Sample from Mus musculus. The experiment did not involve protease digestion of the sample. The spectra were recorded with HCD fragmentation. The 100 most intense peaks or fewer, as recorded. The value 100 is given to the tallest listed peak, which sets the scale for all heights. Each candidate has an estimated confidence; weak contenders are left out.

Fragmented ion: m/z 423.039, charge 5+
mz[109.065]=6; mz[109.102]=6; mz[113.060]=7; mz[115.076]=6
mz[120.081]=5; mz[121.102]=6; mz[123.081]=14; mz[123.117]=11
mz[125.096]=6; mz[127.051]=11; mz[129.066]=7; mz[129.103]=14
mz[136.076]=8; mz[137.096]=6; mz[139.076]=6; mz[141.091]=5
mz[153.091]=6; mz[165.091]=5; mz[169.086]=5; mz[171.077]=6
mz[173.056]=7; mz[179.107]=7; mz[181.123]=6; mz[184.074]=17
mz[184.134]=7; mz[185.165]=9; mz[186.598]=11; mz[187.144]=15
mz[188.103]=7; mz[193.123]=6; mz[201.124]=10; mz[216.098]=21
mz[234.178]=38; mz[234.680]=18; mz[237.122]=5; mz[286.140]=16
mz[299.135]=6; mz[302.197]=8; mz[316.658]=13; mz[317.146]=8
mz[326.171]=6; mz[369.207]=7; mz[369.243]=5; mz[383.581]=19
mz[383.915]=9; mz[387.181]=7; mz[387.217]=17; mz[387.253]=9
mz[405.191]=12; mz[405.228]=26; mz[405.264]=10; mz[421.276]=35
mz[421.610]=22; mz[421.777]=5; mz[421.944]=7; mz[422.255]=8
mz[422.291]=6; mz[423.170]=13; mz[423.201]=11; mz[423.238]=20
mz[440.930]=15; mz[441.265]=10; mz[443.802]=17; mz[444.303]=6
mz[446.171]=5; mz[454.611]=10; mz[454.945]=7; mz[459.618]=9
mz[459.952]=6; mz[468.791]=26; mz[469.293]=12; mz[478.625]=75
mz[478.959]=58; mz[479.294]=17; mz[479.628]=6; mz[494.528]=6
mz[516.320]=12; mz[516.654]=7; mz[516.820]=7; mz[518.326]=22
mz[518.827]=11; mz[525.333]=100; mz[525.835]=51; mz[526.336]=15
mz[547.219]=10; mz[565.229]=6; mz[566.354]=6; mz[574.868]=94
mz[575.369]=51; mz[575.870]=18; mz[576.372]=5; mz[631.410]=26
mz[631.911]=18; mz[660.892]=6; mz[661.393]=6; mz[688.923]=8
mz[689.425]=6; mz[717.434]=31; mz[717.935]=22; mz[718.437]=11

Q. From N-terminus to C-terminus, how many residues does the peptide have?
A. Residue count: 18.

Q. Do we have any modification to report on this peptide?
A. Yes, report oxidation on M4.

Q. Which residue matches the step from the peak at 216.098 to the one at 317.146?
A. Gap of 101.048 observed, consistent with residue mass 101.048 for threonine (T).

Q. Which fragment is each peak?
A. 443.802 (y7^2); 525.333 (y8^2 +Y); 574.868 (y9^2 +V); 383.581 (y9^3); 631.410 (y10^2 +I); 421.276 (y10^3); 688.923 (y11^2 +D); 459.618 (y11^3); 717.434 (y12^2 +G); 478.625 (y12^3); 516.320 (y13^3 +L); 216.098 (b2 +TN); 317.146 (b3 +T); 565.229 (b5 +M(+15.99)T); 566.354 (y9-NH3^2); 299.135 (b3-H2O); 446.171 (b4-H2O); 547.219 (b5-H2O); 188.103 (a2); 173.056 (internal-GD); 286.140 (internal-LGD); 136.076 (Y immonium); 383.915 (y9^3 13C); 421.610 (y10^3 13C); 421.944 (y10^3 13C2); 444.303 (y7^2 13C); 459.952 (y11^3 13C); 478.959 (y12^3 13C); 479.294 (y12^3 13C2); 479.628 (y12^3 13C3); 516.654 (y13^3 13C); 525.835 (y8^2 13C); 526.336 (y8^2 13C2); 575.369 (y9^2 13C); 575.870 (y9^2 13C2); 576.372 (y9^2 13C3); 631.911 (y10^2 13C); 689.425 (y11^2 13C); 717.935 (y12^2 13C); 718.437 (y12^2 13C2)

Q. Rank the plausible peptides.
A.
#1 TNTM(+15.99)TLGDIVYKRVSKRI - 0.99

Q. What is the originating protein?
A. Fatty acid-binding protein, liver (Fabp1, P12710), residues 110 to 127.

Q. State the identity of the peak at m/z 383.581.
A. m/z 383.581 is labelled y9^3, which refers to the last 9 residues (VYKRVSKRI), charge 3+.